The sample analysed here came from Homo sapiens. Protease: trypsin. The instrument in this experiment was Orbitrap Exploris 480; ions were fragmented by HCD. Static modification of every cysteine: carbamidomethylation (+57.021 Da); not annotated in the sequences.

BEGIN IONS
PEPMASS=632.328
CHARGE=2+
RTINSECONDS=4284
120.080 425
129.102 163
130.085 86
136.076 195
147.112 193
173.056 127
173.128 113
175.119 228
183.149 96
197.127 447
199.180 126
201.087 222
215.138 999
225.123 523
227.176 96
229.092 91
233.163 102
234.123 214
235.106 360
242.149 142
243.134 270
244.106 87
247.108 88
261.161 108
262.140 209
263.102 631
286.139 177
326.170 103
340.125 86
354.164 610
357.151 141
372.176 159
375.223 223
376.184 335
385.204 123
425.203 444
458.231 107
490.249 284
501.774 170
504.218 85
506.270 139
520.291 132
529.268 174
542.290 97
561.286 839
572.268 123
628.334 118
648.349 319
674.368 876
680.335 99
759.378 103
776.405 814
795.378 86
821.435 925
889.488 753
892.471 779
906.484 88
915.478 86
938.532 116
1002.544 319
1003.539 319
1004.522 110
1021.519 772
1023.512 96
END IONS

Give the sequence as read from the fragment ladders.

Precursor record: m/z 632.328 | charge 2+ | neutral mass 1262.641 Da.

The y ions, taken from the C-terminus, build up from water plus a proton (19.018):
y1 147.112: +128.094 = K
y2 262.140: +115.028 = D
y3 375.223: +113.083 = L/I
y4 490.249: +115.026 = D
y5 561.286: +71.037 = A
y6 674.368: +113.082 = L/I
y7 821.435: +147.067 = F
y8 892.471: +71.036 = A
y9 1021.519: +129.048 = E
Spacing between the final y ion and MH+: 242.13 = a gap that fits E + L/I, or K + N (order open)

b series | from N-terminus | start H+ (1.007):
b2 243.134: +242.127 = a gap that fits E + L/I, or K + N (order open)
b3 372.176: +129.042 = E

These singly charged ions give only part of the sequence: [242.127]EAFLADLDK. Any L could be I.

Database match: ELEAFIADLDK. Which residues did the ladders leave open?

242.127 = EL (calculated 242.127)
Peptide mass: 1262.639 Da (calculated).

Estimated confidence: very likely, 90%
What each peak is:
215.138  a2
821.435  y7
674.368  y6
561.286  y5
892.471  y8
1021.519  y9
354.164  b3-H2O
225.123  b2-H2O
425.203  b4-H2O
120.080  F immonium
490.249  y4
243.134  b2
375.223  y3
201.087  internal EA
262.140  y2
147.112  y1
129.102  y1-H2O
372.176  b3
572.268  b5-H2O
261.161  internal FI
233.163  internal FI-CO
130.085  y1-NH3
Probably co-isolated: DFLLQQTMLR (2+, m/z 632.84): y1 175.119, b2 263.102, b3 376.184, y4 520.291, y5 648.349, y6 776.405, y7 889.488